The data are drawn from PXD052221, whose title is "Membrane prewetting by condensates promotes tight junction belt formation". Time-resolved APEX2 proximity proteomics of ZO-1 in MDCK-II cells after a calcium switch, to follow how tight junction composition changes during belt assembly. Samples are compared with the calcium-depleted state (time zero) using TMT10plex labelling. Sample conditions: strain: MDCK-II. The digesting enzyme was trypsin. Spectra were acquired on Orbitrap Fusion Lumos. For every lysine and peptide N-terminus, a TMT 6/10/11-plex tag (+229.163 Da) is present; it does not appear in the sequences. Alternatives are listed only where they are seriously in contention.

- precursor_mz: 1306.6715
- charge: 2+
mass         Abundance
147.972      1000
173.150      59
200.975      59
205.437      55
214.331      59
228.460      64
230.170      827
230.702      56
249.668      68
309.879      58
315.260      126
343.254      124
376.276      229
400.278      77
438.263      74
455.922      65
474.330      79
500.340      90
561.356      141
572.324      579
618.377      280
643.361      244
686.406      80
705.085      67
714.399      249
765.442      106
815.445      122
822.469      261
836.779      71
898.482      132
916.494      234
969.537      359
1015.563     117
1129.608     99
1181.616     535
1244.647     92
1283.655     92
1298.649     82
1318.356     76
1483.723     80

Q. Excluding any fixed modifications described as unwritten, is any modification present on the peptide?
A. No reportable modification.

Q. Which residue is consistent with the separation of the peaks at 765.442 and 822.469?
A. Gap 57.027: glycine (G), residue mass 57.021.

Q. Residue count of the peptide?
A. 22 residues.

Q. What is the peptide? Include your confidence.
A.
1) IGGDAATTVNNSTPDFGFGGQK: 0.99

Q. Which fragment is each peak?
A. 376.28 is y1 | 561.36 is y3 | 618.38 is y4 | 765.44 is y5 | 822.47 is y6 | 969.54 is y7 | 1181.62 is y9 | 343.25 is b1 | 400.28 is b2 | 572.32 is b4 | 643.36 is b5 | 714.40 is b6 | 815.45 is b7 | 916.49 is b8 | 1015.56 is b9 | 1129.61 is b10 | 898.48 is b8-H2O | 315.26 is a1 | 686.41 is a6 | 230.17 is cleaved tag

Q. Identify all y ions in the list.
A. y1, y3, y4, y5, y6, y7 and y9.

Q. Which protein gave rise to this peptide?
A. Far upstream element-binding protein 2 (KHSRP, A0A8C0TT24), residues 91 to 112.